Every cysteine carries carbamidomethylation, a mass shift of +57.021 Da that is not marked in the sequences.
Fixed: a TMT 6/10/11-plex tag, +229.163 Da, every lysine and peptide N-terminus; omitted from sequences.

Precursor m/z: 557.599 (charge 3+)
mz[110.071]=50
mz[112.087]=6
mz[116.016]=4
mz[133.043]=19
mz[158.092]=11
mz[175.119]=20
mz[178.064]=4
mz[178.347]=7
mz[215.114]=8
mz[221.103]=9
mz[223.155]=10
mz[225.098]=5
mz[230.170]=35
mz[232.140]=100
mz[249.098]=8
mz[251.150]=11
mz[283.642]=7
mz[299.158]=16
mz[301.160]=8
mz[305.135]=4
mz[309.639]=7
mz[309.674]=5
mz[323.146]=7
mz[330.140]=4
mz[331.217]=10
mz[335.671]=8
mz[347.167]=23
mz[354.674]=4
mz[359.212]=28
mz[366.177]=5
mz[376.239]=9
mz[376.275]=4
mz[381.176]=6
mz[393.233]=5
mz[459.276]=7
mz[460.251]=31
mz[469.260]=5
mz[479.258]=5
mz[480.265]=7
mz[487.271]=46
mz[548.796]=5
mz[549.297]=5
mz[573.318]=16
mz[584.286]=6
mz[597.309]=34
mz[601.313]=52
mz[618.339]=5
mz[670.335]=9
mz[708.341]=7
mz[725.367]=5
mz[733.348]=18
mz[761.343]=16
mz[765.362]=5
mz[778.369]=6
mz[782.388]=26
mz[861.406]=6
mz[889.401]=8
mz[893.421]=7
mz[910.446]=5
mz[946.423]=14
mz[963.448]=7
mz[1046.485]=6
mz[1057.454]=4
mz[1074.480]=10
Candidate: EQNCQGQHLDGR, confident
Theoretical neutral mass: 1669.7794 Da | Matched intensity: 83% | From protein: Centrosome-associated protein ALMS1 (ALMS1, Q8TCU4) | Position in protein: 4003-4014 | Protein's organism: Homo sapiens | Neutral mass: 1669.775 Da | Order not fixed by the main ion series: none
Annotated peaks: 110.071 H immonium | 112.087 R-NH3 immonium | 133.043 C(cam) immonium | 158.092 y(1)-NH3+ | 175.119 y(1)+ | 215.114 y(2)-NH3+ | 223.155 int(HL-CO) | 230.170 intact tag | 232.140 y(2)+ | 251.150 int(HL) | 299.158 y(5)++ | 323.146 int(GQH) | 330.140 y(3)-NH3+ | 331.217 a(1)+ | 347.167 y(3)+ | 354.674 y(6)-NH3++ | 359.212 b(1)+ | 366.177 int(HLD) | 459.276 a(2)+ | 460.251 y(4)+ | 469.260 b(2)-H2O+ | 487.271 b(2)+ | 573.318 a(3)+ | 584.286 b(3)-NH3+ | 597.309 y(5)+ | 601.313 b(3)+ | 708.341 y(6)-NH3+ | 725.367 y(6)+ | 733.348 a(4)+ | 761.343 b(4)+ | 765.362 y(7)-NH3+ | 782.388 y(7)+ | 861.406 a(5)+ | 889.401 b(5)+ | 893.421 y(8)-NH3+ | 910.446 y(8)+ | 946.423 b(6)+ | 1046.485 a(7)+ | 1057.454 b(7)-NH3+ | 1074.480 b(7)+

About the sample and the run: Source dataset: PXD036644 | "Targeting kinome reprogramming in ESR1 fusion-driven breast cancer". The study's record names Homo sapiens and Mus musculus. The sample: material: patient-derived xenograft tumor; clinical group: ER-positive breast cancer; fraction: 04. Cleavage enzyme: trypsin. How were the spectra acquired? On LTQ Orbitrap, using HCD.